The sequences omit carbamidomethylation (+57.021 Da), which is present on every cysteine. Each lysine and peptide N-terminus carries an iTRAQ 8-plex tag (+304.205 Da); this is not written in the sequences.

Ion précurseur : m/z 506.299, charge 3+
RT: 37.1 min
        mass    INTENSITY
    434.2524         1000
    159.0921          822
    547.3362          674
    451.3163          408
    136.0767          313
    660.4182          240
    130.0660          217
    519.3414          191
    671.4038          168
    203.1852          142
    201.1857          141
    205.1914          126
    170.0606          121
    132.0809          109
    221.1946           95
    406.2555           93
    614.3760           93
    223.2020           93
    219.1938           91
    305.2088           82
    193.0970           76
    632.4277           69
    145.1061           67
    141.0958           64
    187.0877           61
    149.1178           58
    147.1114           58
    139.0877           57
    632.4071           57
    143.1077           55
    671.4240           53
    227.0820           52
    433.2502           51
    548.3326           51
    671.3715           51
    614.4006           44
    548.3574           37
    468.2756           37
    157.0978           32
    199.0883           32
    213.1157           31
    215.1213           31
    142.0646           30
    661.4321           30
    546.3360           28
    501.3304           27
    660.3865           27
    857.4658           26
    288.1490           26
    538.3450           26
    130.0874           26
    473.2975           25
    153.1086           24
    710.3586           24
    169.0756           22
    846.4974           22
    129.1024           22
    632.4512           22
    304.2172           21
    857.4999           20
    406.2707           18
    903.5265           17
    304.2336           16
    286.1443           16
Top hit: ELLWGYK
Confidence in the match: secure
PTMs: only the fixed ones; Share of listed intensity explained: 62%; Bonds covered: 6 of 6; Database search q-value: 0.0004; Measured neutral mass: 1515.875 Da; Stretches of unproven order: none
What each peak is: y1 (451.3163), y2 (614.3760), y3 (671.4038), y4 (857.4658), b1 (434.2524), b2 (547.3362), b3 (660.4182), b4 (846.4974), b5 (903.5265), a1 (406.2555), a2 (519.3414), a3 (632.4277), imm(Y) (136.0767), imm(W) (159.0921), intact tag (305.2088)

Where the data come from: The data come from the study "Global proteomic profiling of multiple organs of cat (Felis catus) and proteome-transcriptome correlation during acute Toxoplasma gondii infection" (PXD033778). Sample species: Felis catus. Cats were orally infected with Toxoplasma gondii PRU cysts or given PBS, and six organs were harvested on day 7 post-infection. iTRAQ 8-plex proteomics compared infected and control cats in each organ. The sample: time: 7 days post-infection. The digest was prepared with trypsin. Source instrument: TripleTOF 5600.